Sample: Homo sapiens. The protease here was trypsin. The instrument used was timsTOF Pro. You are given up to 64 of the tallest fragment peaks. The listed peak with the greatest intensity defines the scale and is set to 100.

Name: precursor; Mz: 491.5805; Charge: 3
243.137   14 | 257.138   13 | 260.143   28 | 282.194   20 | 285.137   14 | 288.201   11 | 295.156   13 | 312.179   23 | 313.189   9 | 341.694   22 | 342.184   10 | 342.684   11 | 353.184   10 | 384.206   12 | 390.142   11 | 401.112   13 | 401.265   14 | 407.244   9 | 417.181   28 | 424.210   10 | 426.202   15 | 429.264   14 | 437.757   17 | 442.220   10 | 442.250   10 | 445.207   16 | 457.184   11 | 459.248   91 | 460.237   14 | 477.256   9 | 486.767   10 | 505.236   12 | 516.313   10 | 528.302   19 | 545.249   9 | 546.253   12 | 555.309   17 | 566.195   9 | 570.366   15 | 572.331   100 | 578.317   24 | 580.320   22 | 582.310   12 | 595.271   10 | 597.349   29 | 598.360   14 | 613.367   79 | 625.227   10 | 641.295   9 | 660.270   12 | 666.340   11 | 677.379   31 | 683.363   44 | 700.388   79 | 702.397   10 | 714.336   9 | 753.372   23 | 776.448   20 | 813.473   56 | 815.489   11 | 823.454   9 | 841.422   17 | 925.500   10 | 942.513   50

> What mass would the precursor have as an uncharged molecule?
Take the m/z, subtract 1.00728, multiply what remains by 3, and you get 1471.720 Da.

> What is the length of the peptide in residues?
11 residues in total.

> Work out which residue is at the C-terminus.
Arginine, written R.

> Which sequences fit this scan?
DQC[Propionamide]LELQLFHR
Confidence in the match: 99%

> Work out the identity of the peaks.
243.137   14 [unknown] | 257.138   13 [internal-FH-CO] | 260.143   28 [unknown] | 282.194   20 [unknown] | 285.137   14 [internal-FH] | 288.201   11 [unknown] | 295.156   13 [y2-NH3] | 312.179   23 [y2] | 313.189   9 [unknown] | 341.694   22 [unknown] | 342.184   10 [y5-NH3++] | 342.684   11 [unknown] | 353.184   10 [unknown] | 384.206   12 [unknown] | 390.142   11 [a3] | 401.112   13 [b3-NH3] | 401.265   14 [unknown] | 407.244   9 [y6++] | 417.181   28 [internal-C[Propionamide]LE] | 424.210   10 [unknown] | 426.202   15 [unknown] | 429.264   14 [unknown] | 437.757   17 [unknown] | 442.220   10 [y3-NH3] | 442.250   10 [unknown] | 445.207   16 [unknown] | 457.184   11 [unknown] | 459.248   91 [y3] | 460.237   14 [unknown] | 477.256   9 [unknown] | 486.767   10 [unknown] | 505.236   12 [unknown] | 516.313   10 [unknown] | 528.302   19 [y8++] | 545.249   9 [unknown] | 546.253   12 [unknown] | 555.309   17 [y4-NH3] | 566.195   9 [unknown] | 570.366   15 [unknown] | 572.331   100 [y4] | 578.317   24 [unknown] | 580.320   22 [unknown] | 582.310   12 [unknown] | 595.271   10 [unknown] | 597.349   29 [unknown] | 598.360   14 [unknown] | 613.367   79 [unknown] | 625.227   10 [unknown] | 641.295   9 [b10-NH3++] | 660.270   12 [b5] | 666.340   11 [unknown] | 677.379   31 [unknown] | 683.363   44 [y5-NH3] | 700.388   79 [y5] | 702.397   10 [unknown] | 714.336   9 [unknown] | 753.372   23 [unknown] | 776.448   20 [unknown] | 813.473   56 [y6] | 815.489   11 [unknown] | 823.454   9 [unknown] | 841.422   17 [unknown] | 925.500   10 [y7-NH3] | 942.513   50 [y7]